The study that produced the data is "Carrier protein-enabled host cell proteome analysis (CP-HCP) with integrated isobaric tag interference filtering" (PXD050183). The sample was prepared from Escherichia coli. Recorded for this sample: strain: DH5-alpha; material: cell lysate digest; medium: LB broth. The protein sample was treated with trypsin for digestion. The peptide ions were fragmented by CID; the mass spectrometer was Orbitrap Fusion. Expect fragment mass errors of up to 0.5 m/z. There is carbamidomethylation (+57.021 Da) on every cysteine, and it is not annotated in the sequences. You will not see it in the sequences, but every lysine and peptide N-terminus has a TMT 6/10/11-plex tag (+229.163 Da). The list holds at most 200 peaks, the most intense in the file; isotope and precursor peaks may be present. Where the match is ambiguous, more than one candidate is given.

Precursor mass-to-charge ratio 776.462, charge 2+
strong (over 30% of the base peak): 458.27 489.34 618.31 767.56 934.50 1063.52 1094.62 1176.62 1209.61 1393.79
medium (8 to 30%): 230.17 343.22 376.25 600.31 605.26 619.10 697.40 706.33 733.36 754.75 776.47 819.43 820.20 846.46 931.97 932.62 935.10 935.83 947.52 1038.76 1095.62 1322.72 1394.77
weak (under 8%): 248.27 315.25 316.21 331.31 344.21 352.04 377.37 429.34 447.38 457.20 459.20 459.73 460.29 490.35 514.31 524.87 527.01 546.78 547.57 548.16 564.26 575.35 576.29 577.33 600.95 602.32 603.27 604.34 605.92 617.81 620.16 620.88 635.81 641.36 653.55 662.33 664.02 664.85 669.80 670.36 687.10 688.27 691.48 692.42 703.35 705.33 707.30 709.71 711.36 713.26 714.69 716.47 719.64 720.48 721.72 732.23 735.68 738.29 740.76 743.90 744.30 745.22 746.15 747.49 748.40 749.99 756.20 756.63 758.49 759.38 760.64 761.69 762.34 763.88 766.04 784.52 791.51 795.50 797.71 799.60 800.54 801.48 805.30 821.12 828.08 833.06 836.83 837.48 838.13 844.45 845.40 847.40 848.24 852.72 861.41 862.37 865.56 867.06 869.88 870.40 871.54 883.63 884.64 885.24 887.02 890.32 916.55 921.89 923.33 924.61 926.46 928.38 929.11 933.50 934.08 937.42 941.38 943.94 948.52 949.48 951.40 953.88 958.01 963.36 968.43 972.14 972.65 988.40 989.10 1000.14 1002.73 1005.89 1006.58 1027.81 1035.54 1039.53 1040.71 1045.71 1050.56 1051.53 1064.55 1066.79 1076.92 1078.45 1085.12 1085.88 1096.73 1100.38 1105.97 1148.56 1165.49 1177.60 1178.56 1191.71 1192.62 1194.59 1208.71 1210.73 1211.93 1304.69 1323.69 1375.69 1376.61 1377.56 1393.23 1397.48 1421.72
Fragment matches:
a1+: 315.25
b1+: 343.22
y1+: 376.25
y1+ isotope: 377.37
b2+: 458.27
b2+ isotope: 459.20
y2+: 489.34
y2+ isotope: 490.35
a3+: 577.33
y3-H2O+: 600.31
b3+ or y8++: 605.26
y3+: 618.31
b4+: 706.33
b4+ isotope: 707.30
y4+: 733.36
p-H2O++: 767.56
b5-H2O+: 801.48
b5+: 819.43
y5+: 846.46
y5+ isotope: 847.40
b6-H2O+: 916.55
b6+: 934.50
y6+: 947.52
y6+ isotope: 948.52
a7+: 1035.54
b7+: 1063.52
b7+ isotope: 1064.55
y7+: 1094.62
y7+ isotope: 1095.62
b8+: 1176.62
b8+ isotope: 1177.60
y8-NH3+: 1192.62
y8+: 1209.61
y8+ isotope: 1210.73
First choice: IDFTLDEIK - high
Mods: only the fixed ones | Formula: C66[13C]8H120N12[15N]2O21 | Theoretical neutral mass: 1550.8962 Da | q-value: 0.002 | Protein's organism: Escherichia coli | Neutral mass: 1550.909 Da | Peptide ends: one end was not made by the enzyme